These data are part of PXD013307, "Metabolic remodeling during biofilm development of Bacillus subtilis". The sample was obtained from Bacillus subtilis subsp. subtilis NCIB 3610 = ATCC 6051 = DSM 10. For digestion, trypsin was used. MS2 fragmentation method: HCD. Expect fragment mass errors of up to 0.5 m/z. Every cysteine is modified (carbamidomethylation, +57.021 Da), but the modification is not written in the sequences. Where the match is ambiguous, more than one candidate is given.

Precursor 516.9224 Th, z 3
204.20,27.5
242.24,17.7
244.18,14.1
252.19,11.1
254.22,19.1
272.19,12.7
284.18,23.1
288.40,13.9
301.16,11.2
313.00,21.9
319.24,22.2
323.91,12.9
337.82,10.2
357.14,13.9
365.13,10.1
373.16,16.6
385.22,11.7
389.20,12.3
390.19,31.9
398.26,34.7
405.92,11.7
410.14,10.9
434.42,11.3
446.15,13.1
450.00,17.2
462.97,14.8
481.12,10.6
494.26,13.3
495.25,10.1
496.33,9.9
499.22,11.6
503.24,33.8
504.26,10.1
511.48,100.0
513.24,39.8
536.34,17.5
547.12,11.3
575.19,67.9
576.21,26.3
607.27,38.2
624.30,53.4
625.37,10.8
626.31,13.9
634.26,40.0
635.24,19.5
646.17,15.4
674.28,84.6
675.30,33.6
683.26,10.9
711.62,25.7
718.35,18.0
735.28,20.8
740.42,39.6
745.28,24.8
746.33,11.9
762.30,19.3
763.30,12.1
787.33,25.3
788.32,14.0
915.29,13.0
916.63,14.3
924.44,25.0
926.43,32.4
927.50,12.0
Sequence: RECEVLQMLADGK, 0.99
Modifications: only the fixed ones | Intensity explained: 35% | Cleavages seen: 9 of 12 | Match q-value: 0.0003 | Source protein: Transcriptional regulatory protein DegU (degU, P13800) | Organism: Bacillus subtilis | Measured neutral mass: 1547.745 Da | Order not fixed by the main ion series: R1-C3, G12-K13
Annotation: 204.20 [y2], 301.16 [y3-H2O], 319.24 [y3], 337.82 [b5²⁺], 390.19 [y4], 446.15 [b3], 503.24 [y5], 504.26 [y5 iso1], 575.19 [b4], 576.21 [b4 iso1], 634.26 [y6], 635.24 [y6 iso1], 674.28 [b5], 675.30 [b5 iso1], 762.30 [y7], 763.30 [y7 iso1], 787.33 [b6], 788.32 [b6 iso1]